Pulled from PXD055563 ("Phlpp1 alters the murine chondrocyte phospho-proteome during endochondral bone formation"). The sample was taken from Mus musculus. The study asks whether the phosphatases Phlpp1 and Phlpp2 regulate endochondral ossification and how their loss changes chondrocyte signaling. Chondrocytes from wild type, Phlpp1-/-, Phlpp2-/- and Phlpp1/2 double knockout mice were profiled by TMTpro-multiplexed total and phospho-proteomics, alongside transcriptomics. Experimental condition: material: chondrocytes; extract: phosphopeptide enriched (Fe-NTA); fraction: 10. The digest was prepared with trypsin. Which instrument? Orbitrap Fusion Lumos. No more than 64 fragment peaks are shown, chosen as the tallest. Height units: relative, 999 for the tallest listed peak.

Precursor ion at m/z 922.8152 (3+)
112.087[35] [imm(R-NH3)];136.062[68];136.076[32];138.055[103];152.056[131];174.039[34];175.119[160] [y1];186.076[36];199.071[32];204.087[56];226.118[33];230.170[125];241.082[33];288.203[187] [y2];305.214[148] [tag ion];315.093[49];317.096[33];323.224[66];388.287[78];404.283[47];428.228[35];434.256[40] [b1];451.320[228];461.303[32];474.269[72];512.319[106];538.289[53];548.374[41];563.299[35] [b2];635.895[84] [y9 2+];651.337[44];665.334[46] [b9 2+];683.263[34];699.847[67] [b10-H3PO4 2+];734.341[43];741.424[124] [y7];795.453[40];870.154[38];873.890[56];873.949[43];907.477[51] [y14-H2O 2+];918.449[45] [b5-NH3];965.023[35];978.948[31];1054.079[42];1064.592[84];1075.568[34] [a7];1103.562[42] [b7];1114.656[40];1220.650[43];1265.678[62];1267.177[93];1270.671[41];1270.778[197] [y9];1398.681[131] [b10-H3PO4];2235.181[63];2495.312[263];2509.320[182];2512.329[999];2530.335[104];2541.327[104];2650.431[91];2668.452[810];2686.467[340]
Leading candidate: [+304.2071]-EESREPAPES[+79.9663]PK[+304.2071]PAGVEIR 0.90
Formula: C104[13C]14H195N28[15N]4O41P
Intensity explained: 21%
From protein: Dihydropyrimidinase-like 3 (Dpysl3, E9PWE8)
Taxon: Mus musculus
Observed mass: 2765.424 Da
Residues the ladder does not order: S3-A7, P8-E9, P11-K12, P13-E17